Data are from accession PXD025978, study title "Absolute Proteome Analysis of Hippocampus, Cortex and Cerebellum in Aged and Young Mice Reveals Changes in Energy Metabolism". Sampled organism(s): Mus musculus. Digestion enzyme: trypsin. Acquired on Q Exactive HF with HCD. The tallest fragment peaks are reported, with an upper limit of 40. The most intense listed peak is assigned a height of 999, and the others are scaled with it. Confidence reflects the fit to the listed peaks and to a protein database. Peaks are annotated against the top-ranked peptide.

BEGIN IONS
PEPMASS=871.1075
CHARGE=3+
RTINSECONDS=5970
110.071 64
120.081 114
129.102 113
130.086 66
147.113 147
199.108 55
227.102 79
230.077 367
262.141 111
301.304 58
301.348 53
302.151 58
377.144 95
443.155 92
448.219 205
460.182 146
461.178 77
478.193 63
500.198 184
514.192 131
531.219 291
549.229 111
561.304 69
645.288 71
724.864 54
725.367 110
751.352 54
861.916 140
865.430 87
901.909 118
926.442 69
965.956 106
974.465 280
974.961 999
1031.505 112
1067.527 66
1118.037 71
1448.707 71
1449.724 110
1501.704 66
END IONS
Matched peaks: 147.113 [y1 +K], 129.102 [y1-18], 130.086 [y1-17], 865.430 [precursor-17^3], 110.071 [Imm-H]
Likeliest peptide: NWIRNIEEHASSDVERMILGNK, probability 60%; something unlisted, probability 40%
Neutral mass: 2610.301 Da